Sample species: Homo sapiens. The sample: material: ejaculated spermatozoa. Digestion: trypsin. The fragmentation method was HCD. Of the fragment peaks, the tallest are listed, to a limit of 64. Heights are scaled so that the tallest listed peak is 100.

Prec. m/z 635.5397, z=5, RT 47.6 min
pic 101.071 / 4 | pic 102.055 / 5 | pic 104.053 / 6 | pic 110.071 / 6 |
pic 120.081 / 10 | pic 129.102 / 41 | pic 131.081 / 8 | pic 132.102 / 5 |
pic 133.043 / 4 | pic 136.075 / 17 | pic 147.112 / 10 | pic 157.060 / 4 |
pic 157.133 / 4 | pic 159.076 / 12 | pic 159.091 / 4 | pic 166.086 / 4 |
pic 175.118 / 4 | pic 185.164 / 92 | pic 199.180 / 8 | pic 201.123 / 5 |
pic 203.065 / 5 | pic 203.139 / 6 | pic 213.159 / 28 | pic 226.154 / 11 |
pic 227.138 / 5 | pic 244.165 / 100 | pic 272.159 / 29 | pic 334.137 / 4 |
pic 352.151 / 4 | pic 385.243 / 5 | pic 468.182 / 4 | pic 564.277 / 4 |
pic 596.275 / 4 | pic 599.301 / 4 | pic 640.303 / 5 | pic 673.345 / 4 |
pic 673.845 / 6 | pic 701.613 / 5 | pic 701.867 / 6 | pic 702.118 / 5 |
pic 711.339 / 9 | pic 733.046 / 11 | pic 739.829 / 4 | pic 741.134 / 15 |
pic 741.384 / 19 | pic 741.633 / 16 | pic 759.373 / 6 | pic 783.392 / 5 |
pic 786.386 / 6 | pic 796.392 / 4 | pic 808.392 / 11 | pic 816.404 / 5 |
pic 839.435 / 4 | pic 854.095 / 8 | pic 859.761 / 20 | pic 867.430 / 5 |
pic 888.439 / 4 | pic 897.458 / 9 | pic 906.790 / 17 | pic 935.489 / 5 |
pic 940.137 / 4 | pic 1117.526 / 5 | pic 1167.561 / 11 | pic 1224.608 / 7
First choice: LVSALIGEEKETKSQSLSYASLKAGSHDPK (confidence 90%)
Modified residues: none; Molecular formula: C138H229N37O48; Mass error: +0.2 ppm; Share of listed intensity explained: 65%; Bond coverage: 11 of 29; Neutral mass: 3172.662 Da; Order not fixed by the main ion series: L1-V2, S3-L5, G7-K13, S14-S21, G25-S26, H27-D28
Peak labels:
immonium Q 101.071
immonium E 102.055
immonium H 110.071
y1-H2O 129.102
SA-CO internal 131.081
immonium Y 136.075
y1 147.112
SA internal 159.076
y4+++ 166.086
a2 185.164
SL internal 201.123
b2 213.159
y2-H2O 226.154
y2-NH3 227.138
y2 244.165
SAL internal 272.159
SALI internal 385.243
y6 640.303
y7 711.339
b21+++ 741.384
y8 839.435
y24+++ 859.761
y17++ 888.439
y25+++ 897.458
y9-NH3 935.489